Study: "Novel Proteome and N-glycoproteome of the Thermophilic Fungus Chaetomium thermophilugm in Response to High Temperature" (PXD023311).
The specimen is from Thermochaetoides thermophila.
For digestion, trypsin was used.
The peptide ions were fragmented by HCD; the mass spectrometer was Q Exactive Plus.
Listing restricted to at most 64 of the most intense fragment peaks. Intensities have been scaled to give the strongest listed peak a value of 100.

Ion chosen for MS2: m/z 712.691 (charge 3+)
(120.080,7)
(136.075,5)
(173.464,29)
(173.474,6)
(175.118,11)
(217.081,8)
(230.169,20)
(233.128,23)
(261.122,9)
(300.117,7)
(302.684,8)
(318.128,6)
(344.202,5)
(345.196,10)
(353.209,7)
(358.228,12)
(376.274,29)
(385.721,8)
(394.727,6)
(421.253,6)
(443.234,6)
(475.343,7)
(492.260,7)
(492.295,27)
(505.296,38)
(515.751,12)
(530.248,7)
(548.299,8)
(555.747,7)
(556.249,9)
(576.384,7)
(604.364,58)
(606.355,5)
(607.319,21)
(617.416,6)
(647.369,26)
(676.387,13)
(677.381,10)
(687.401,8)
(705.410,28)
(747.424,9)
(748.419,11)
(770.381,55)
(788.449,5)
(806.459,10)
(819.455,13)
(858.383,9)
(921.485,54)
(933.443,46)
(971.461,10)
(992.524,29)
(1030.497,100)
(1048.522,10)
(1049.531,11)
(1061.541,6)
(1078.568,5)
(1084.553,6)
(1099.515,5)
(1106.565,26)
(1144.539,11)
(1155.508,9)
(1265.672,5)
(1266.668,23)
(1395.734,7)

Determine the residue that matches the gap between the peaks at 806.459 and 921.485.
Here the gap is 115.026, a match for aspartate (D) with its residue mass of 115.027.

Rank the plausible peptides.
[TMT6plex]-QFVTTDANPYYDAFVR
Chance of being right: 0.99
Next best: none found

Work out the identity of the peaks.
y8 = 1030.497 | b3 = 604.364 | y6 = 770.381 | b6 = 921.485 | y7 = 933.443 | b2 = 505.296 | b7 = 992.524 | b4 = 705.410 | y4 = 492.295 | b8 = 1106.565 | int PY-CO = 233.128 | y5 = 607.319 | cleaved tag = 230.169 | y8++ = 515.751 | b1 = 358.228 | y1 = 175.118 | y9 = 1144.539 | b5 = 806.459 | int PY = 261.122 | int TD = 217.081 | b4-H2O = 687.401 | imm F = 120.080 | int TTD-H2O = 300.117 | int TTD = 318.128 | y3 = 421.253 | imm Y = 136.075 | b5-H2O = 788.449 | a8 = 1078.568
Likely also present: [TMT6plex]-DFIAAWDK[TMT6plex]/2 at m/z 712.40, with y1 = 376.274 | b2 = 492.260 | b4 = 676.387 | y3 = 677.381 | b5 = 747.424 | y4 = 748.419 | y5 = 819.455 | b7 = 1048.522